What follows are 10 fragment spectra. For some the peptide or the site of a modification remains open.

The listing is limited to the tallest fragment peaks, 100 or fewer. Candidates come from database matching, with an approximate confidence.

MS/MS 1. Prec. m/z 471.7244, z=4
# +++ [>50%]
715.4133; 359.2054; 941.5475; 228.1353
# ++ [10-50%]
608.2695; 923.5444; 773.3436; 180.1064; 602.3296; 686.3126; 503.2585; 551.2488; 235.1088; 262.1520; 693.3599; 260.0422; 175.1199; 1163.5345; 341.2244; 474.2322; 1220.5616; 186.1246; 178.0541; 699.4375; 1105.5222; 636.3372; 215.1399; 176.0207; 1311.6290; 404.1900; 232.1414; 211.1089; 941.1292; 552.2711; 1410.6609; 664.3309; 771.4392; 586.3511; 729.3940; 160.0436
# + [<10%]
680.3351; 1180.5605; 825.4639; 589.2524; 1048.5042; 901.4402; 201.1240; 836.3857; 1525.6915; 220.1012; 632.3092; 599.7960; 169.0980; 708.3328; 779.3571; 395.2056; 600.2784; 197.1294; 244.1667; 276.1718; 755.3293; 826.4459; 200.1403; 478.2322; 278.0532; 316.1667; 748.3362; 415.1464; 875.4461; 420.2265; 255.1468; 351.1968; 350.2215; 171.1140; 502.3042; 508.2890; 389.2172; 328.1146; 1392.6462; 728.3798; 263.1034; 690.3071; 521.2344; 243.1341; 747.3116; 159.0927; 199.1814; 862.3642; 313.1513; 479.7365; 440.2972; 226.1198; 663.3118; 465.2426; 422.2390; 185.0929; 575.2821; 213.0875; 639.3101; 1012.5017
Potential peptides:
* SGKYDLDFK[+57.0215]SPDDPSR, 0.35
* [+57.0215]-SGKYDLDFKSPDDPSR, 0.25
* SGKYDLD[+57.0215]FKSPDDPSR, 0.05
* SGK[+57.0215]YDLDFKSPDDPSR, 0.05
Assignments (top candidate):
175.1199 y1
262.1520 y2
359.2054 y3
180.1064 y3(2+)
474.2322 y4
686.3126 y6
773.3436 y7
479.7365 y8(2+)
1105.5222 y9
1220.5616 y10
551.2488 b5
664.3309 b6
779.3571 b7
599.7960 b10(2+)
1410.6609 b12
1525.6915 b13
755.3293 y7-18
255.1468 b3-18
1180.5605 b10-18
639.3101 b11-18(2+)
1392.6462 b12-18
636.3372 a6
328.1146 internal-PDD
415.1464 internal-SPDD
420.2265 internal-FK[+57.0215]S

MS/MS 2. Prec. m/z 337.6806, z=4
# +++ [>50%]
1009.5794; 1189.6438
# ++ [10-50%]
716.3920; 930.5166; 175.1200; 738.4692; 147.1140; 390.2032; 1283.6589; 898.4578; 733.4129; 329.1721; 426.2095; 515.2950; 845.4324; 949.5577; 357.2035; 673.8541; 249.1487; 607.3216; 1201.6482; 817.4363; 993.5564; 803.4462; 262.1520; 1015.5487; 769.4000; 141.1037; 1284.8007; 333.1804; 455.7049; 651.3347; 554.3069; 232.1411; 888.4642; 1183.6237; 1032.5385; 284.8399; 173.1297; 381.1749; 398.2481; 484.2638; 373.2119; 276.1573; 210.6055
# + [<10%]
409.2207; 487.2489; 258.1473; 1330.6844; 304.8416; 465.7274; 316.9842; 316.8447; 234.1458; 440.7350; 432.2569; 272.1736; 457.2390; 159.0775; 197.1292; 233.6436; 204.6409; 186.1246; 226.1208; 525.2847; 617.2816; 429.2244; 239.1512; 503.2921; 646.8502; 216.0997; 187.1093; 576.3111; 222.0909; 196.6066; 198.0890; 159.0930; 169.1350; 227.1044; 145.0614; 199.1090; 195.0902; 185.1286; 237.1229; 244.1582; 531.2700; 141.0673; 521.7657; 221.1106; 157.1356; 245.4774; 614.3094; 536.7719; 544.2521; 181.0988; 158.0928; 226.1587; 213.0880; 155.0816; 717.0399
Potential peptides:
* SATLASIDAELQ[+0.9840]K, 0.30
Assignments:
147.1140 y1
276.1573 y2
817.4363 y7
409.2207 y7(2+)
1189.6438 y11
159.0775 b2
373.2119 b4
258.1473 y2-18
141.0673 b2-18
333.1804 precursor-18(4+)

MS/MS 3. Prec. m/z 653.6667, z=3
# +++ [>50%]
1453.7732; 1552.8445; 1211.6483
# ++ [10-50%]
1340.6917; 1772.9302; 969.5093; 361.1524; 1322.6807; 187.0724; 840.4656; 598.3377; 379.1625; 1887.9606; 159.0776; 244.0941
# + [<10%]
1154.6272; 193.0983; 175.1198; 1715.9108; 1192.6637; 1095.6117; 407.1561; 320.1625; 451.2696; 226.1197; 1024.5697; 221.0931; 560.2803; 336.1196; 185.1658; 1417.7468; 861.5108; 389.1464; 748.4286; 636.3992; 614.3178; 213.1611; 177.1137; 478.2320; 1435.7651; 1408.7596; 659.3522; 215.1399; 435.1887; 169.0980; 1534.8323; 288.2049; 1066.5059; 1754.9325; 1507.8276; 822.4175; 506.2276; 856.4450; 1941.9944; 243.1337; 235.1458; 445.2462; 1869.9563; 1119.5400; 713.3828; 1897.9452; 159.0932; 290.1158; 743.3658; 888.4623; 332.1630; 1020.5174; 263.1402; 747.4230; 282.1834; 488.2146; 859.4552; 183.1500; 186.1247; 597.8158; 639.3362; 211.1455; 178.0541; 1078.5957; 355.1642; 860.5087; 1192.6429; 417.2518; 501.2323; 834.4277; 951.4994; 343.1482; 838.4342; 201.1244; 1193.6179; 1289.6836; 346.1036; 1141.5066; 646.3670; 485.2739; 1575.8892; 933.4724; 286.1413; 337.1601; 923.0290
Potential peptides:
* ADGYVLEGK[+57.0215]ELEFYLR, 0.75
Assignments:
175.1198 y1
288.2049 y2
451.2696 y3
598.3377 y4
840.4656 y6
969.5093 y7
1154.6272 y8
1211.6483 y9
1340.6917 y10
1453.7732 y11
1552.8445 y12
1715.9108 y13
1772.9302 y14
1887.9606 y15
187.0724 b2
244.0941 b3
407.1561 b4
506.2276 b5
1119.5400 b10
951.4994 y7-18
597.8158 y9-17(2+)
1322.6807 y10-18
1435.7651 y11-18
1534.8323 y12-18
1754.9325 y14-18
1869.9563 y15-18
389.1464 b4-18
488.2146 b5-18
159.0776 a2
379.1625 a4
478.2320 a5
185.1658 internal-VL-28
193.0983 internal-GY-28
213.1611 internal-VL
215.1399 internal-LE-28
221.0931 internal-GY
235.1458 internal-YV-28
243.1337 internal-LE
263.1402 internal-YV
320.1625 internal-GYV
336.1196 internal-DGY
435.1887 internal-DGYV
485.2739 internal-LEGK[+57.0215]
501.2323 internal-EGK[+57.0215]E

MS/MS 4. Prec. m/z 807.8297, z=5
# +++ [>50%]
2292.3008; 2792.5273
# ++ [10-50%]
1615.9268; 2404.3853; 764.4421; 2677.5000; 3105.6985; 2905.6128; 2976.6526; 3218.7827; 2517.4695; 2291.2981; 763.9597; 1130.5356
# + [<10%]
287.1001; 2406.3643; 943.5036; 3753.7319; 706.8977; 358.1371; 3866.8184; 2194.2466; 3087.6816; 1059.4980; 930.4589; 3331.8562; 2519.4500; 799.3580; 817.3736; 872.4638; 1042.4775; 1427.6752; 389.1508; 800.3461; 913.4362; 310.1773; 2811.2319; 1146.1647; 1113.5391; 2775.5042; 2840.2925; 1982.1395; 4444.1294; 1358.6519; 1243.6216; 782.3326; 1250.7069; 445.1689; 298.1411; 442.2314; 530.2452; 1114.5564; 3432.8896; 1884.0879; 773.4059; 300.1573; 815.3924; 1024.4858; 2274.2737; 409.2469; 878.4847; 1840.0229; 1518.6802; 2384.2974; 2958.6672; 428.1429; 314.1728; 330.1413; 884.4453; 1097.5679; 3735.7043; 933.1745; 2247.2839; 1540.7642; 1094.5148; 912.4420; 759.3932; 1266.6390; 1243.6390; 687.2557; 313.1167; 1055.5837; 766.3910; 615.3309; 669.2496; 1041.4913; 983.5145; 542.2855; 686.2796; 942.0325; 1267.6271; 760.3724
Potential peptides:
* DGNASGTTLLEALDC[+57.0215]ILPPTRPTDK[+57.0215]PLRLPLQDVYK, 0.55
* DGNASGTTLLEALDC[+57.0215]ILPPTRPTDKPLRLPLQD[+57.0215]VYK, 0.15
Assignments (top candidate):
310.1773 y2
409.2469 y3
763.9597 y12(2+)
2194.2466 y18
2291.2981 y19
764.4421 y19(3+)
2404.3853 y20
2517.4695 y21
2677.5000 y22
2792.5273 y23
2905.6128 y24
2976.6526 y25
3105.6985 y26
3218.7827 y27
3331.8562 y28
3432.8896 y29
287.1001 b3
358.1371 b4
445.1689 b5
817.3736 b9
930.4589 b10
1059.4980 b11
1130.5356 b12
1243.6216 b13
1358.6519 b14
1518.6802 b15
2274.2737 y19-17
2775.5042 y23-17
3087.6816 y26-18
428.1429 b5-17
686.2796 b8-18
687.2557 b8-17
799.3580 b9-18
800.3461 b9-17
912.4420 b10-18
913.4362 b10-17
1041.4913 b11-18
1042.4775 b11-17
330.1413 a4
300.1573 internal-ALD
314.1728 internal-LEA
389.1508 internal-LDC[+57.0215]

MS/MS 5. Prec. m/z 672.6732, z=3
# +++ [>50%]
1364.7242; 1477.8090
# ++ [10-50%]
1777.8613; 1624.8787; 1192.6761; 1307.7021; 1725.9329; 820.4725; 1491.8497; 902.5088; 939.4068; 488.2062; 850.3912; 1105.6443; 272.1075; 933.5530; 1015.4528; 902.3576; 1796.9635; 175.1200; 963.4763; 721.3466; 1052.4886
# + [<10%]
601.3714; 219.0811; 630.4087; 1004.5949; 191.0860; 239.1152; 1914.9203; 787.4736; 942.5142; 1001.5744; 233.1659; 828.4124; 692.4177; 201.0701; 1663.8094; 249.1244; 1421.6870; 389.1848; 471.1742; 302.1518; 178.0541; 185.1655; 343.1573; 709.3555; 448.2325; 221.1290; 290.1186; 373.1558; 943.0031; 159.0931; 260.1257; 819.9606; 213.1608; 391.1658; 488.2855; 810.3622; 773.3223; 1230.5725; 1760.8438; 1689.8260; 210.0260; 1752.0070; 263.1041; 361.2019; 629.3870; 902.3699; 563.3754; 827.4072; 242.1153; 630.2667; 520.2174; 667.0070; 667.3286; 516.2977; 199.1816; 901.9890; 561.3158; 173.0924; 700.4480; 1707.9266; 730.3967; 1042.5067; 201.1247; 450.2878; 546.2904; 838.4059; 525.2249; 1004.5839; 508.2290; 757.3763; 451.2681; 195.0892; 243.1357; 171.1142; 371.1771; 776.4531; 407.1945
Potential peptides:
* GHYTE[+57.0215]GAELVDSVLDVVR, 0.25
* [+57.0215]-GHYTEGAELVDSVLDVVR, 0.05
Assignments (top candidate):
175.1200 y1
488.2855 y4
601.3714 y5
700.4480 y6
787.4736 y7
902.5088 y8
1001.5744 y9
195.0892 b2
773.3223 b7
902.3699 b8
1015.4528 b9
508.2290 b9(2+)
667.0070 precursor-17(3+)

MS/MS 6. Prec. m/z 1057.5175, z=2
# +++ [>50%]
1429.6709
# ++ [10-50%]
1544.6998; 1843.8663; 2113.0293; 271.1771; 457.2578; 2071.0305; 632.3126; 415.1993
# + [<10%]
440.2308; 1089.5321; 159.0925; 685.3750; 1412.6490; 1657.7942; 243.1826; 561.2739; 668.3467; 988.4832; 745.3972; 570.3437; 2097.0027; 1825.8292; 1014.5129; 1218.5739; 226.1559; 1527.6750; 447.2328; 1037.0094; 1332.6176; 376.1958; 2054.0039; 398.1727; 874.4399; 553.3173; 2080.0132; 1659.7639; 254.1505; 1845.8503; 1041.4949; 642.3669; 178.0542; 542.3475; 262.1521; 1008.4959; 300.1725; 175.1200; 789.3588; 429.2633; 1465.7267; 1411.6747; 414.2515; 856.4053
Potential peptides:
* [+43.0058]-KVWLDPNETNEIANANSR, 0.65
* K[+43.0058]VWLDPNETNEIANANSR, 0.25
Assignments (top candidate):
175.1200 y1
262.1521 y2
376.1958 y3
447.2328 y4
561.2739 y5
632.3126 y6
745.3972 y7
874.4399 y8
988.4832 y9
1089.5321 y10
1218.5739 y11
1332.6176 y12
1429.6709 y13
1544.6998 y14
1657.7942 y15
1843.8663 y16
271.1771 b2
457.2578 b3
570.3437 b4
685.3750 b5
1412.6490 y13-17
1527.6750 y14-17
254.1505 b2-17
440.2308 b3-17
553.3173 b4-17
668.3467 b5-17
243.1826 a2
429.2633 a3
542.3475 a4
300.1725 internal-WL
415.1993 internal-WLD
159.0925 Imm-W

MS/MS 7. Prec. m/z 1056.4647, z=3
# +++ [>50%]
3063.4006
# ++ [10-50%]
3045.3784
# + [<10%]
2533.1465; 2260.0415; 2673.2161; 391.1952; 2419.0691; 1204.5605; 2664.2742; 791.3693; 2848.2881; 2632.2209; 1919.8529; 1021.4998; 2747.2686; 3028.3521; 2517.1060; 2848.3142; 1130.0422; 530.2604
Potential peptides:
* TNTNVNC[+57.0215]PIEC[+57.0215]FM[+57.0215]PLDVQADREDSRE, 0.15
* TNTNVNC[+57.0215]PIE[+57.0215]C[+57.0215]FMPLDVQADREDSRE, 0.10
* TNTNVNC[+57.0215]PIEC[+57.0215]FMPLD[+57.0215]VQADREDSRE, 0.10
Assignments (top candidate):
391.1952 y3
791.3693 y6
1204.5605 y10
530.2604 b5
2533.1465 b21

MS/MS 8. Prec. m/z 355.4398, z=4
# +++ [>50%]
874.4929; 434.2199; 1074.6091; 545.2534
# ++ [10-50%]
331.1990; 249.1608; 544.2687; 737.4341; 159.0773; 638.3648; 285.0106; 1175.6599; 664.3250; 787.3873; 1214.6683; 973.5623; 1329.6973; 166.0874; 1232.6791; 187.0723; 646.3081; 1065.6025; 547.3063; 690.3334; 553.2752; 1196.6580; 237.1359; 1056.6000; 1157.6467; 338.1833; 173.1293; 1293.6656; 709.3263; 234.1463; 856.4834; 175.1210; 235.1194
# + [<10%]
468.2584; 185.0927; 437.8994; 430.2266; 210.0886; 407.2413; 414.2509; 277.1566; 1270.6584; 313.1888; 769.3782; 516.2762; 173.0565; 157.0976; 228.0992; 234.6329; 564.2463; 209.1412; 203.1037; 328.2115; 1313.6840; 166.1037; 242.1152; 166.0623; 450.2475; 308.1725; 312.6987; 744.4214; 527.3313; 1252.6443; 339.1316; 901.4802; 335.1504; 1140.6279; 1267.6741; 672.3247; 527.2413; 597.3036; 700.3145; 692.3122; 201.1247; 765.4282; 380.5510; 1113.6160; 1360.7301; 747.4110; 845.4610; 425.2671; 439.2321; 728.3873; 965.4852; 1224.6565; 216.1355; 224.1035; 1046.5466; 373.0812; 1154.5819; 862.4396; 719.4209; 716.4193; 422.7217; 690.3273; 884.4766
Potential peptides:
* AN[+0.9840]GTTVHVGIHPSK, 0.95
PTMs: deamidation on N2
Chemical formula: C61H99N19O20
Assignments:
234.1463 y2
331.1990 y3
166.1037 y3(2+)
468.2584 y4
234.6329 y4(2+)
638.3648 y6
737.4341 y7
874.4929 y8
973.5623 y9
1074.6091 y10
1175.6599 y11
1232.6791 y12
187.0723 b2
545.2534 b6
216.1355 y2-18
313.1888 y3-18
157.0976 y3-18(2+)
450.2475 y4-18
719.4209 y7-18
856.4834 y8-18
1056.6000 y10-18
1157.6467 y11-18
1214.6683 y12-18
1329.6973 y13-18
159.0773 a2
173.0565 internal-N[+0.9840]G
173.1293 internal-TV-28
185.0927 internal-PS
201.1247 internal-TV
203.1037 internal-TT
209.1412 internal-VH-28
235.1194 internal-HP
237.1359 internal-VH
308.1725 internal-GIH
338.1833 internal-TVH
407.2413 internal-HVGI
439.2321 internal-TTVH

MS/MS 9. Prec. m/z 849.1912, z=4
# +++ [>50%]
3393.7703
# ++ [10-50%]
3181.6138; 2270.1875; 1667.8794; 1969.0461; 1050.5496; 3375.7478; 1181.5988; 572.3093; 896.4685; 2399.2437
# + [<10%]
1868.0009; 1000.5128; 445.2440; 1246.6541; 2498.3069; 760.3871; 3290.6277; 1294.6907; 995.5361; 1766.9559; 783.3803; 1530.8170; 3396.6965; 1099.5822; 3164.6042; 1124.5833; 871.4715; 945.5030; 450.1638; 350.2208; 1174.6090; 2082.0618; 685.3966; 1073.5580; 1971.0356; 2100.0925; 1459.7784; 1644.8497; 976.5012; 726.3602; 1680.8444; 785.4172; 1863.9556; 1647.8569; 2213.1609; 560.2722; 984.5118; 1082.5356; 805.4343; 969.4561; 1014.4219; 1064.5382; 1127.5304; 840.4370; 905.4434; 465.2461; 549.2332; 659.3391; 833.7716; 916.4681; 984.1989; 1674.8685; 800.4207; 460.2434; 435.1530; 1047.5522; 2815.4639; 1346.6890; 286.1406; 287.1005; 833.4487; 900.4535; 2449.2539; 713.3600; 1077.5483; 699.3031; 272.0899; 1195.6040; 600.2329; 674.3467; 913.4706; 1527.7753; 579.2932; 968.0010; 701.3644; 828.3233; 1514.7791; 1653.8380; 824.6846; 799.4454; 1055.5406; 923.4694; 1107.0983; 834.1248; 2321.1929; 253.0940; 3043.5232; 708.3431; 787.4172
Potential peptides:
* VIHDNFGIVEGLMTTVHAITATQK[+57.0215]TVDGPSGK, 0.90
PTMs: carbamidomethylation on K24
Chemical formula: C148H241N41O48S
Assignments:
445.2440 y5
560.2722 y6
659.3391 y7
760.3871 y8
945.5030 y9
1073.5580 y10
1174.6090 y11
1346.6890 y13
1459.7784 y14
1530.8170 y15
1667.8794 y16
1766.9559 y17
1868.0009 y18
1969.0461 y19
2100.0925 y20
1050.5496 y20(2+)
2213.1609 y21
1107.0983 y21(2+)
2270.1875 y22
2399.2437 y23
800.4207 y23(3+)
2498.3069 y24
833.4487 y24(3+)
2815.4639 y27
3181.6138 y30
1647.8569 y31(2+)
350.2208 b3
465.2461 b4
579.2932 b5
726.3602 b6
783.3803 b7
896.4685 b8
995.5361 b9
1124.5833 b10
1181.5988 b11
1294.6907 b12
713.3600 b13(2+)
1863.9556 b17
968.0010 b18(2+)
2321.1929 b22
2449.2539 b23
1055.5406 y10-18
976.5012 y19-17(2+)
2082.0618 y20-18
3164.6042 y30-17
708.3431 b6-18
923.4694 b17-18(2+)
3393.7703 precursor
253.0940 internal-HD
286.1406 internal-VEG

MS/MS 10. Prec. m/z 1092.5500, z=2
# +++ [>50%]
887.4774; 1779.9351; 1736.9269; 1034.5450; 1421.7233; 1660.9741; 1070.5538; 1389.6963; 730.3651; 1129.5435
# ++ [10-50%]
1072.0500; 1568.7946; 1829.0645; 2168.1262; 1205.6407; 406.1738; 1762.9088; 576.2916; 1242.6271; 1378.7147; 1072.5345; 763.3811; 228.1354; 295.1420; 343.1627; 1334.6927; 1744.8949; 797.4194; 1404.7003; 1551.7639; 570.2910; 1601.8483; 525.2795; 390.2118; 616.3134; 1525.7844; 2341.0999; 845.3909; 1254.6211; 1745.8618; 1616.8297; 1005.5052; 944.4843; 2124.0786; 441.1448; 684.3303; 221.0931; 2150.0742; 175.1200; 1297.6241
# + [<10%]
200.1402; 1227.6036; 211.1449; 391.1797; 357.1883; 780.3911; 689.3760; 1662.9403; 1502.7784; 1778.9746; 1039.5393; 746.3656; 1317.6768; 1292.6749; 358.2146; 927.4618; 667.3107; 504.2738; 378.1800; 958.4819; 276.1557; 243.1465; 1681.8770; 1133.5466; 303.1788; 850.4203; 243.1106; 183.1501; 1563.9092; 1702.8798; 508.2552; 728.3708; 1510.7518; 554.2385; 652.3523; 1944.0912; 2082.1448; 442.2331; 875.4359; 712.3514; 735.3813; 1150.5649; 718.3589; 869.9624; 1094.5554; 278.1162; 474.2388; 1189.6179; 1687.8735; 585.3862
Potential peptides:
* YGGQPLFSEK[+43.0058]FPTLWSGAR, 0.90
PTMs: carbamylation on K10
Chemical formula: C102H146N26O28
Assignments:
175.1200 y1
303.1788 y3
390.2118 y4
576.2916 y5
689.3760 y6
887.4774 y8
1034.5450 y9
1205.6407 y10
1334.6927 y11
1421.7233 y12
1568.7946 y13
1681.8770 y14
221.0931 b2
278.1162 b3
406.1738 b4
616.3134 b6
763.3811 b7
850.4203 b8
1150.5649 b10
1297.6241 b11
1005.5052 b18(2+)
1317.6768 y11-17
1404.7003 y12-17
1551.7639 y13-17
378.1800 a4
735.3813 a7
243.1106 internal-GGQ
358.2146 internal-PLF

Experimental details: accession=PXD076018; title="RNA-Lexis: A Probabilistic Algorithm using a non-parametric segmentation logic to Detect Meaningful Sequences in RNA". This sample is of Homo sapiens origin. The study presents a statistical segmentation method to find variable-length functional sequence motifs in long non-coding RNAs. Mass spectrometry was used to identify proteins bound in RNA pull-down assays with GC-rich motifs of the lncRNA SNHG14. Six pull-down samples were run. Digested with trypsin. MS/MS acquired on Orbitrap Exploris 480. Multiply charged fragments may be listed at their singly charged m/z, since the data were charge-deconvoluted.